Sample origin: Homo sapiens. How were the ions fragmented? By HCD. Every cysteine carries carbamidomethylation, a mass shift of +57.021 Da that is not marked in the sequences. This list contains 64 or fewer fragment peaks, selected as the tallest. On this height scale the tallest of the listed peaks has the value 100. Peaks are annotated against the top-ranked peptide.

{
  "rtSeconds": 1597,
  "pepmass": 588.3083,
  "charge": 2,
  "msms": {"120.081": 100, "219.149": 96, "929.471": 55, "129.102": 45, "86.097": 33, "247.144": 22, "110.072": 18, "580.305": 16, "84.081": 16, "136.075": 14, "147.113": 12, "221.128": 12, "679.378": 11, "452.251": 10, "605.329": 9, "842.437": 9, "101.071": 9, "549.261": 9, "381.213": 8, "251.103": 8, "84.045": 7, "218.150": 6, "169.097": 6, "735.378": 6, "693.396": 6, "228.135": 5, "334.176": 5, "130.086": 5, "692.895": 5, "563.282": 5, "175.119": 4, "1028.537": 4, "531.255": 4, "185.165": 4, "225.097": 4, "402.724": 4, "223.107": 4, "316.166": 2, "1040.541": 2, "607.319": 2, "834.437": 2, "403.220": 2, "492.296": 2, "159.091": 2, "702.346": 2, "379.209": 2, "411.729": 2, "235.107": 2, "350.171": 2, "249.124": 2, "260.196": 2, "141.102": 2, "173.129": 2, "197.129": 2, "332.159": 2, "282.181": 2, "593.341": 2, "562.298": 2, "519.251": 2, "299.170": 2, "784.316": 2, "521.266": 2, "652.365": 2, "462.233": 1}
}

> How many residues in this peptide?
10 residues.

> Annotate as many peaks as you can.
| m/z | ion |
|---|---|
| 120.081 | imm(F) |
| 219.149 | a(2) |
| 929.471 | y(8) |
| 129.102 | y(1)-H2O |
| 247.144 | b(2) |
| 580.305 | y(5) |
| 84.081 | imm(K-NH3) |
| 136.075 | imm(Y) |
| 147.113 | y(1) |
| 679.378 | y(6) |
| 452.251 | y(4) |
| 842.437 | y(7) |
| 101.071 | imm(Q) |
| 381.213 | y(3) |
| 251.103 | int SY |
| 84.045 | imm(Q-NH3) |
| 218.150 | y(2) |
| 228.135 | int VQ |
| 334.176 | b(3) |
| 130.086 | y(1)-NH3 |
| 563.282 | y(5)-NH3 |
| 1028.537 | y(9) |
| 223.107 | int SY-CO |
| 316.166 | b(3)-H2O |
| 235.107 | int AY |
| 350.171 | int VSY |
| 332.159 | int VSY-H2O |
| 299.170 | int VQA |
| 462.233 | int YVQA |

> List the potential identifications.
FVSYVQAYAK
ID confidence: 99%

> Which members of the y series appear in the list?
y1, y2, y3, y4, y5, y6, y7, y8 and y9.

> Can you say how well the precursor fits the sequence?
Error in ppm: -0.2 (calculated m/z 588.3084).

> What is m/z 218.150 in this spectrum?
m/z 218.150 = y(2); the last 2 residues (AK), charge 1+.